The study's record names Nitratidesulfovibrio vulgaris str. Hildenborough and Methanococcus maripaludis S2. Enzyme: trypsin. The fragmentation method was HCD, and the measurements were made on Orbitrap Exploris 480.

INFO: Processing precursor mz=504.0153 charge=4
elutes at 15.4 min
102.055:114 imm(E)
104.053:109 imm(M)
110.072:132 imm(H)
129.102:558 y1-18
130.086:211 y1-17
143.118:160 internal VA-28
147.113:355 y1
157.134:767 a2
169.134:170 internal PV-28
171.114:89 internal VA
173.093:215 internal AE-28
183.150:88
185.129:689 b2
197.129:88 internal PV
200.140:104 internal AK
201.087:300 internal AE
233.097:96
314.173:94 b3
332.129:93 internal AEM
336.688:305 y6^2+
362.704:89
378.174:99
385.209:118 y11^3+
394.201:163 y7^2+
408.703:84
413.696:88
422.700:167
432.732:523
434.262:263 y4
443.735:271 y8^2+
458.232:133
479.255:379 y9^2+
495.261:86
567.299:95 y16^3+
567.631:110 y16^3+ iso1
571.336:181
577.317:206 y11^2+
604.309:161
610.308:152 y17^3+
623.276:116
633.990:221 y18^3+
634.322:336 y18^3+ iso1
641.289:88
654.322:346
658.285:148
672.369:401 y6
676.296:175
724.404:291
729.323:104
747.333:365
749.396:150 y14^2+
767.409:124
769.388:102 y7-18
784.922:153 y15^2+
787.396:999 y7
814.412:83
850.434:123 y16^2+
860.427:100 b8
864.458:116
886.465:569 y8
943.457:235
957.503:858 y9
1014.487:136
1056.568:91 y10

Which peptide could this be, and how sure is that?
IAEMAKESPVAVDTHSTVK - 99%

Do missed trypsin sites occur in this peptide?
Total missed: 1 (after K6).

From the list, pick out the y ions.
y1, y4, y6, y7, y8, y9, y10, y11, y14, y15, y16, y17 and y18.

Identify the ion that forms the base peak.
Ion y7 is the peak at m/z 787.396: the last 7 residues (DTHSTVK), charge 1+.

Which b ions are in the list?
b2, b3 and b8.